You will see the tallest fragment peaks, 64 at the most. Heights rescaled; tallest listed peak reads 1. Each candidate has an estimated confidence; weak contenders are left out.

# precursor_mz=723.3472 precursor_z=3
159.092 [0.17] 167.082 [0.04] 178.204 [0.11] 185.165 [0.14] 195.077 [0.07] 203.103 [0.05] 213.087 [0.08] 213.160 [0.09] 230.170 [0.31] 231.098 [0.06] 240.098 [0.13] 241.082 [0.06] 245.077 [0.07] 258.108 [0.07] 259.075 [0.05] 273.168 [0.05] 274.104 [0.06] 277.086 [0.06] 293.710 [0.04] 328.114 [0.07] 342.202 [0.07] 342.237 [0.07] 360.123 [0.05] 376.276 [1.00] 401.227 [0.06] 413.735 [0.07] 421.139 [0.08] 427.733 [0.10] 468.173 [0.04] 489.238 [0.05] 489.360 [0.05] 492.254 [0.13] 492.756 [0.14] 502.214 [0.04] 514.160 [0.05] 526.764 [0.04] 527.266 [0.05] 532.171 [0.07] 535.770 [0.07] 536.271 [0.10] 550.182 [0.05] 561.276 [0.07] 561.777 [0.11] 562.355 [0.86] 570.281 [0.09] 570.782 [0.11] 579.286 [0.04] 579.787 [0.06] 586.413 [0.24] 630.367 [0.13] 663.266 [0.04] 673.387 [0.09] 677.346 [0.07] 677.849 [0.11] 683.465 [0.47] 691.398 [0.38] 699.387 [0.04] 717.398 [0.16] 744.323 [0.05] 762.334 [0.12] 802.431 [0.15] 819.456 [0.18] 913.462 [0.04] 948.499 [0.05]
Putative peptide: VLEM(+15.99)TGDIDETEQEWK(+229.16) - 99%
Modifications: oxidation on M4 and a TMT 6/10/11-plex tag on K16; Formula: C90[13C]4H147N20[15N]O35S; Backbone bonds with an ion: 9 of 15; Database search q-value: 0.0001; Protein: Cholinesterase (Bche, Q03311); Measured neutral mass: 2167.020 Da; Order not shown by the fragments: V1-L2, T5-D7, I8-T11
Assignments: 376.28 = y1; 562.36 = y2; 691.40 = y3; 230.17 = cleaved tag; 819.46 = y4; 159.09 = imm. W; 802.43 = y4-NH3; 185.17 = a2; 240.10 = int EQ-H2O; 762.33 = b7; 673.39 = y3-H2O; 213.16 = b2; 213.09 = int ET-H2O; 421.14 = int M(+15.99)TGD; 245.08 = int DE; 258.11 = int EQ; 342.20 = b3; 274.10 = int TGD; 277.09 = int EM(+15.99); 401.23 = y4-H2O^2; 231.10 = int ET; 273.17 = y2-NH3^2; 489.24 = b4; 948.50 = y5; 259.08 = int EM(+15.99)-H2O; 203.10 = int ET-CO; 744.32 = b7-H2O

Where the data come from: organism=Mus musculus. Experimental condition: run type: fraction series; material: liver; genotype: Hlcs floxed; time: 24 h fasted; tmt mix: eGFP-injected control and iCre-injected Hlcs liver knockout; fraction: 5. Peptides were produced with trypsin as the protease. Run on Orbitrap Fusion Lumos, fragmented with HCD.